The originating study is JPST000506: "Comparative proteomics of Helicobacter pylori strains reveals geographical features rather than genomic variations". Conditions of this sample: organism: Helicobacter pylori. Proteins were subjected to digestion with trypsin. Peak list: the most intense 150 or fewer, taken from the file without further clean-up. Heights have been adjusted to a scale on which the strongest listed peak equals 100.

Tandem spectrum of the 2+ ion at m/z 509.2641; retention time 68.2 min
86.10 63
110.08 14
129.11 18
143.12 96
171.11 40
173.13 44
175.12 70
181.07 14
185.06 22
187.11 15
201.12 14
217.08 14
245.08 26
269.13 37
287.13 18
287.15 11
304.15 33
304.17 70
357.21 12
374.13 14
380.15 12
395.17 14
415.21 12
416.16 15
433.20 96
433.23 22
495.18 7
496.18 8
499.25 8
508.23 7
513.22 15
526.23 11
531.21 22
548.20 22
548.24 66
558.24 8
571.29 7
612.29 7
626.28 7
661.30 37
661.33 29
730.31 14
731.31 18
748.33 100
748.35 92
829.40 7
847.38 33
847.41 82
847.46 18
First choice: GIVSIDEER
Confidence in the match: 0.99
Formula: C42H72N12O17 | Calculated mass: 1016.5138 Da | Intensity explained: 54% | Measured neutral mass: 1016.514 Da
Peak assignments: a2 = 143.12, y3 = 433.20, y6 = 748.35, y7 = 847.41, y1 = 175.12, y2 = 304.17, y4 = 548.24, b2 = 171.11, y5 = 661.33, internal DE = 245.08, y4-NH3 = 531.21, y6-NH3 = 731.31, internal VS = 187.11, internal SI = 201.12, internal DE-CO = 217.08, b4 = 357.21, y7-H2O++ = 415.21, y7-H2O = 829.40